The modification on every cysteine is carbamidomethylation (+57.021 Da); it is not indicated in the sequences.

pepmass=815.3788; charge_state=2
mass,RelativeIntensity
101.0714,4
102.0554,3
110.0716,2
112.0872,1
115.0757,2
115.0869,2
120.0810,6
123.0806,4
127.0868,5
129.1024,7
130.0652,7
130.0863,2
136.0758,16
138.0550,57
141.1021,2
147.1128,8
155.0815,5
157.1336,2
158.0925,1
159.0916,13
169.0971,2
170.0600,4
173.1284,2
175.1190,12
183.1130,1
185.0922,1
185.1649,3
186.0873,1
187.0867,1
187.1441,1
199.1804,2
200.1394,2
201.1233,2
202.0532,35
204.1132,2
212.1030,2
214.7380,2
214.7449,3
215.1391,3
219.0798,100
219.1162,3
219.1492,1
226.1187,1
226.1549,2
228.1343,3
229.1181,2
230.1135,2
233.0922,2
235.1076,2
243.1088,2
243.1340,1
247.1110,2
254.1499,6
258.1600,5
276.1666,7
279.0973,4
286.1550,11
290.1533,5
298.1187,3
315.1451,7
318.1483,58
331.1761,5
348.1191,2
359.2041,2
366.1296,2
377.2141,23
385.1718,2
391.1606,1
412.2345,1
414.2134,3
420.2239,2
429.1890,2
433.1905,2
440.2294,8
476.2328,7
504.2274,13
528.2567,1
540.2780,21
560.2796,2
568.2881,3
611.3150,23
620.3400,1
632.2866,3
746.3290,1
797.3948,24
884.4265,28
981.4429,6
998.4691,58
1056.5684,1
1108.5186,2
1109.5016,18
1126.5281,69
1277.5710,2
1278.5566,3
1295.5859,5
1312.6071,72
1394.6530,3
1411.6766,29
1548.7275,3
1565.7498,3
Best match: AM(+15.99)VWQNSWAYTTR
Confidence: confident, 99%
Other candidates: none found
Modifications: oxidation on M2
Calculated mass: 1628.7406 Da
Precursor error: +1.5 ppm
Cleavages seen: 11 of 12
Matched peaks:
175.1190: y1
276.1666: y2
377.2141: y3
540.2780: y4
611.3150: y5
797.3948: y6
884.4265: y7
998.4691: y8
1126.5281: y9
1312.6071: y10
1411.6766: y11
219.0798: b2
318.1483: b3
504.2274: b4
632.2866: b5
746.3290: b6
158.0925: y1-NH3
359.2041: y3-H2O
981.4429: y8-NH3
1108.5186: y9-H2O
1109.5016: y9-NH3
1295.5859: y10-NH3
1394.6530: y11-NH3
155.0815: b2-CH4SO
254.1499: b3-CH4SO
440.2294: b4-CH4SO
568.2881: b5-CH4SO
290.1533: a3
476.2328: a4
219.1162: internal-M(+15.99)V-CO
235.1076: internal-AY
243.1088: internal-QN
247.1110: internal-M(+15.99)V
258.1600: internal-VW-CO
286.1550: internal-VW
315.1451: internal-WQ
414.2134: internal-VWQ
429.1890: internal-WQN
433.1905: internal-M(+15.99)VW
528.2567: internal-VWQN
101.0714: Imm-Q
112.0872: Imm-R-NH3
136.0758: Imm-Y
159.0916: Imm-W

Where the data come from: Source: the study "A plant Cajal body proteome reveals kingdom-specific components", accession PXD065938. The sample was taken from Nicotiana benthamiana. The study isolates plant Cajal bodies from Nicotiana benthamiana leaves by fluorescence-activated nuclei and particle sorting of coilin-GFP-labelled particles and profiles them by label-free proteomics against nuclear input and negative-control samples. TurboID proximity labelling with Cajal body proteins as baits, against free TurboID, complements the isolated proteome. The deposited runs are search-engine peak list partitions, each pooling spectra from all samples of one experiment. The sample: material: leaf; extract: streptavidin-enriched biotinylated proteins; treatment: biotin labelling; method: Q Exactive HF, top7; pooled peak list. Digestion of the proteins employed trypsin. The software merged each recognised isotope cluster into one peak at charge 1.